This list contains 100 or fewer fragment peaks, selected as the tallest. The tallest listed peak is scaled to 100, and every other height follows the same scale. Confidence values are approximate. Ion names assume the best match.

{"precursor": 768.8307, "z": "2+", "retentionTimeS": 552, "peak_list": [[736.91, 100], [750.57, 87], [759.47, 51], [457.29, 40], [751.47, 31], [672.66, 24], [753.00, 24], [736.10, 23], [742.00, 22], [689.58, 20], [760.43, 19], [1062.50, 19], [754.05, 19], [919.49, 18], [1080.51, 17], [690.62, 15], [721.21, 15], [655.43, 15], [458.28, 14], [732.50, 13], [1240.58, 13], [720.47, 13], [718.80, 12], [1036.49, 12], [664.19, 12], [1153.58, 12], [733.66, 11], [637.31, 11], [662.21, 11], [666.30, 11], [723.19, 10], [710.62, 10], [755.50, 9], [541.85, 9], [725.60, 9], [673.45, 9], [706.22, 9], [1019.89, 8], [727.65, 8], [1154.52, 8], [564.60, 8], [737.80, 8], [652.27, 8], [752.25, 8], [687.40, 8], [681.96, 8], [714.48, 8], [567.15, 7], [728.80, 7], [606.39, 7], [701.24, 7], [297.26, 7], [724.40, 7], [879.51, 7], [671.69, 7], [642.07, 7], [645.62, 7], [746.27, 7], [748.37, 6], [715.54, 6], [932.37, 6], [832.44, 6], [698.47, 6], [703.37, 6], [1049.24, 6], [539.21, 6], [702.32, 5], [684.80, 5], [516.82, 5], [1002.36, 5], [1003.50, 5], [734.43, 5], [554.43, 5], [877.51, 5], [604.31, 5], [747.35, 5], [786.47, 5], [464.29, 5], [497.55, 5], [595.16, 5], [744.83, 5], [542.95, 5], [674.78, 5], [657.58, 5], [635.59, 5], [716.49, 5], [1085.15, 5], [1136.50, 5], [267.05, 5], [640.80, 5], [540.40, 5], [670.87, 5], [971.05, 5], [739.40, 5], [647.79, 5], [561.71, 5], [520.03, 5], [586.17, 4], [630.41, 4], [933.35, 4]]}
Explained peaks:
457.29 y4
832.44 y7 +C[Carbamidomethyl]SQ
919.49 y8 +S
1153.58 y10 +SM[Oxidation]
1240.58 y11 +S
720.47 y14^2 +GAA
297.26 b4
1080.51 b11
655.43 y6-NH3
1136.50 y10-NH3
687.40 b8-H2O
1062.50 b11-H2O
759.47 p-H2O^2
458.28 y4 isotope
1154.52 y10 isotope
Interpretation: PGAASSM[Oxidation]SC[Carbamidomethyl]SQPGQR 99%
Modifications: oxidation on M7 and carbamidomethylation on C9
Chemical formula: C58H97N21O24S2
Error: +0.8 ppm
Share of listed intensity explained: 22%
Termini: one end was not made by the enzyme
Residues the ladder does not order: G2-A4, S6-M7, C9-Q11, P12-R15

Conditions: Sample conditions: run type: standard; material: synthetic tryptic peptide pool. The spectra come from Orbitrap Fusion ETD, and fragmentation was by CID. Fragments were measured at unit resolution, so match them within 0.5 m/z. Origin: chemical peptide synthesis.